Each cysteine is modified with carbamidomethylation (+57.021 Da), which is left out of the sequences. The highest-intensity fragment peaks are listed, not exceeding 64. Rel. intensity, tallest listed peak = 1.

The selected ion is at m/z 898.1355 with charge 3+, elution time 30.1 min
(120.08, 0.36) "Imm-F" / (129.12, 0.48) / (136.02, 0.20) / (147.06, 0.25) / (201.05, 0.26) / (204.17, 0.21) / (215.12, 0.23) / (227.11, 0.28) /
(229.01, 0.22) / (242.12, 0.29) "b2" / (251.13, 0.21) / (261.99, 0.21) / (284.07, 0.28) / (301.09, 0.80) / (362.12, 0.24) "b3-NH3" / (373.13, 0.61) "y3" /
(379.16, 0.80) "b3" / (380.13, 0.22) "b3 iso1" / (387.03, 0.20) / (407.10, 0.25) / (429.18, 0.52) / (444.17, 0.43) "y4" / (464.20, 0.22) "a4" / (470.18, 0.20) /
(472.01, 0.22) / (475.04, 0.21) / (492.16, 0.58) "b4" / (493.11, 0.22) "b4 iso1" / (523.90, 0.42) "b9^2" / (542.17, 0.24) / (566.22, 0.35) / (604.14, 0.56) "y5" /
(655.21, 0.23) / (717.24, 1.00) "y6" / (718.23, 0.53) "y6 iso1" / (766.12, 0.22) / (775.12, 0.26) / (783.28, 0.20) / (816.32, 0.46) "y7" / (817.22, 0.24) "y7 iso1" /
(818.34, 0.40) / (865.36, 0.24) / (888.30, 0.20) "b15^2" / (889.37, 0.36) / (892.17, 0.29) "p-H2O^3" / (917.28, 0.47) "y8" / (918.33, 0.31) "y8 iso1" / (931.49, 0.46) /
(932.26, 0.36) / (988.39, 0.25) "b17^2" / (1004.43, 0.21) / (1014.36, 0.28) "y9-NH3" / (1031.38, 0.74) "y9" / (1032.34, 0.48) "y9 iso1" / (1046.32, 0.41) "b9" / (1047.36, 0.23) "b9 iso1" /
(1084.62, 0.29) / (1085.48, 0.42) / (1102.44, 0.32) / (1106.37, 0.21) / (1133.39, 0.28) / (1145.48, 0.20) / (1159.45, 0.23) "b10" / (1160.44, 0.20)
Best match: IQHIPVDENLQFNLNTVLCAPTR [99%]
PTMs: only the fixed ones
Bonds covered: 12 of 22
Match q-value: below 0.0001
Species: Drosophila melanogaster
Observed mass: 2691.385 Da
Order taken from the database: I1-Q2, P5-N9, Q11-L14, P21-R23

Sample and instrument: Species listed for the study: Drosophila melanogaster and Homo sapiens. Recorded for this sample: strain: S2. The proteins were cleaved with trypsin. Data were collected on Orbitrap Fusion. Low-resolution MS/MS; allow 0.5 m/z on fragment masses.